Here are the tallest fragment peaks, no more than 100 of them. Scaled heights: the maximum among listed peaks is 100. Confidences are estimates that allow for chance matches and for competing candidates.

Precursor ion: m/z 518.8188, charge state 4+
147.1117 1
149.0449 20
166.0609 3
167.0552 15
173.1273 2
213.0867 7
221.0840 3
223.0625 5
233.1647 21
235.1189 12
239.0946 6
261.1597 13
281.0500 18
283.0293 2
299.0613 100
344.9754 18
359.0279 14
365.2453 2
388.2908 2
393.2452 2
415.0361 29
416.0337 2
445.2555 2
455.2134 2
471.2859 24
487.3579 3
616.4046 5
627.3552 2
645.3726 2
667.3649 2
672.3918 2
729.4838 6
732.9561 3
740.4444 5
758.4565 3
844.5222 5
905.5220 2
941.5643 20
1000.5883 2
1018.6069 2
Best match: LFLPHPIISLPDLEVLKK
Est. probability: 99%
Close rivals: none found
Mods: none
Formula: C101H166N22O24
Theoretical neutral mass: 2071.2445 Da
Bonds covered: 10 of 17
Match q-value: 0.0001
Species: Nezara viridula
Precursor neutral mass: 2071.246 Da
Order taken from the database: L1-F2, L3-H5, P6-S9, L16-K17
Fragment matches: 147.1117 y(1), 388.2908 y(3), 487.3579 y(4), 616.4046 y(5), 729.4838 y(6), 365.2453 y(6)++, 844.5222 y(7), 941.5643 y(8), 471.2859 y(8)++, 732.9561 y(13)++, 261.1597 b(2), 1018.6069 b(9), 672.3918 b(12)++, 1000.5883 b(9)-H2O, 233.1647 a(2), 445.2555 internal LPHP, 455.2134 internal PDLE, 645.3726 internal PHPIIS, 667.3649 internal PDLEVL

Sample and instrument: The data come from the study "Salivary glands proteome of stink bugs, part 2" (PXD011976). Species: Nezara viridula. Sample conditions: material: salivary glands; sex and stage: mature female; extract: soluble protein extract, trypsin digest. Enzyme: trypsin. MS instrument: Q Exactive Plus.